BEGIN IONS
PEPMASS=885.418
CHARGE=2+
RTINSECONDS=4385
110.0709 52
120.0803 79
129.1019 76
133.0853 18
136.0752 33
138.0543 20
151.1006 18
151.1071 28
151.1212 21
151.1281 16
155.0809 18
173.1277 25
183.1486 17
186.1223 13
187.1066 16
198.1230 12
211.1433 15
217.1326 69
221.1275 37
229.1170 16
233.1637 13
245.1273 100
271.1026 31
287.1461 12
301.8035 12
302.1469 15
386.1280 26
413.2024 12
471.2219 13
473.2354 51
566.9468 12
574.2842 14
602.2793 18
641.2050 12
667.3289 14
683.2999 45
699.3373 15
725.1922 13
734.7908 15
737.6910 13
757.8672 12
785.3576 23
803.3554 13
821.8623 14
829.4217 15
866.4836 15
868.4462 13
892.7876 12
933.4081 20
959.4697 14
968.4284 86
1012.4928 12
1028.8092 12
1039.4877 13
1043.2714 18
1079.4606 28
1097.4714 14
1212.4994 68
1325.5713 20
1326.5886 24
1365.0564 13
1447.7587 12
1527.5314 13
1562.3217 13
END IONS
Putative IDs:
- SIPFIDEPTSPSIDHD: almost certain, 99%
Modified residues: none
Chemical formula: C78H116N18O29
Calculated monoisotopic mass: 1768.8156 Da
Share of listed intensity explained: 38%
Neutral mass: 1768.821 Da
Residues the ladder does not order: S1-I2, P3-F4, P8-S10, P11-I13, H15-D16
Matched peaks: immonium H = 110.0709, immonium F = 120.0803, a2 = 173.1277, y2 = 271.1026, y3 = 386.1280, PSID internal = 413.2024, PFID internal = 473.2354, PFIDE internal = 602.2793, y6 = 683.2999, PFIDEP internal = 699.3373, y14^2 = 785.3576, y9 = 968.4284, y10-18 = 1079.4606, y10 = 1097.4714, y11 = 1212.4994, y12 = 1325.5713

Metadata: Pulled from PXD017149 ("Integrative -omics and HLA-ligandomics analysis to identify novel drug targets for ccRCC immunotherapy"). The origin of the sample is Homo sapiens. HLA class I (W6/32) and class II (Tü39, L243) peptide complexes immunoaffinity purified from tissue; peptides analysed by reversed-phase nanoLC-MS/MS on LTQ Orbitrap, five technical replicates per sample; Proteome Discoverer search, unspecific cleavage, 5% FDR. Sample conditions: material: tumor tissue; clinical group: clear cell renal cell carcinoma; extract: HLA class II peptides (Tü39 and L243 immunoprecipitation). The peptides under study were measured in the absence of a protease digestion step. Mass spectrometer LTQ Orbitrap, fragmentation HCD.